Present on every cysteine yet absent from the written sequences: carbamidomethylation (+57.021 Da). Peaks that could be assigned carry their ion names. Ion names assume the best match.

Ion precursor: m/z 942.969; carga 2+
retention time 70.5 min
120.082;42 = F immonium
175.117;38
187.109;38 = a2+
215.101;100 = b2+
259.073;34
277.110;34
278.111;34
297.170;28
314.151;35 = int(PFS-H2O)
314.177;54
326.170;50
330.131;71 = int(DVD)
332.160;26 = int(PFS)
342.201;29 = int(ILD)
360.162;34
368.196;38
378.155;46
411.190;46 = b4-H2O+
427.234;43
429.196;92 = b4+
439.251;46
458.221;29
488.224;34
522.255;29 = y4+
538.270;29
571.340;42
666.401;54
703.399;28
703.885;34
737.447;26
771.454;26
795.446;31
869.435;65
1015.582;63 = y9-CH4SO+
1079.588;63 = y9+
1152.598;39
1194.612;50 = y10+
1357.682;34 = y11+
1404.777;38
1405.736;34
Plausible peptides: {"VDVDVYDPFSILDM(ox)LK": "90%"}
Mods: oxidation on M14 | Explained intensity: 42% | Cleavages seen: 6 of 15 | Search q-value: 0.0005 | From protein: UDP-glucose:glycoprotein glucosyltransferase 1 (Uggt2, E9Q4X2) | Precursor neutral mass: 1883.923 Da

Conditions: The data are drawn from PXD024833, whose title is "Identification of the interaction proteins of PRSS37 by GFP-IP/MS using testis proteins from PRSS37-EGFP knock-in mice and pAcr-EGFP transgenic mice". The sample was sourced from Mus musculus. Protease used: trypsin. Spectra from TripleTOF 5600.